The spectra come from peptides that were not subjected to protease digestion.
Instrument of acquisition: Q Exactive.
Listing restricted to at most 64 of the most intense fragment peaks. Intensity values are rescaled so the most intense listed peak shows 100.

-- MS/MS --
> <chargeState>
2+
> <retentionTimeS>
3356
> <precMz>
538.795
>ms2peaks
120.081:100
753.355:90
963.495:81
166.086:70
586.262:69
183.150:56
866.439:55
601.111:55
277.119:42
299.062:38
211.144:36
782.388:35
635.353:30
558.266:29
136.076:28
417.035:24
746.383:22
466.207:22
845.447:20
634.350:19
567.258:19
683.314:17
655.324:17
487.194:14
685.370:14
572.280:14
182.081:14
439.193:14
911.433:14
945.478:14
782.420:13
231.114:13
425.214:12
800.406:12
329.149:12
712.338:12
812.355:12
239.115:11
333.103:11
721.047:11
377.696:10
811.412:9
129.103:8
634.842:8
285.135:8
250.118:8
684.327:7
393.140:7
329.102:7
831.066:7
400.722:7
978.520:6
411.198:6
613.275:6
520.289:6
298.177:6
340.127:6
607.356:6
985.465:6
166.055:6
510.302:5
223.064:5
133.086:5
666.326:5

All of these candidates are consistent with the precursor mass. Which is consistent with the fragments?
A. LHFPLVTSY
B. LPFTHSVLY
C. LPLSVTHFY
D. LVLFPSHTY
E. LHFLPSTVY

LPLSVTHFY, labeled C.

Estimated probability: 99%
Peak labels: 120.08: immonium F, 136.08: immonium Y, 182.08: y1, 183.15: a2, 211.14: b2, 298.18: internal PLS, 329.15: y2, 425.21: internal SVTH, 466.21: y3, 567.26: y4, 635.35: internal PLSVTH, 666.33: y5, 753.36: y6, 866.44: y7, 945.48: y8-H2O, 963.50: y8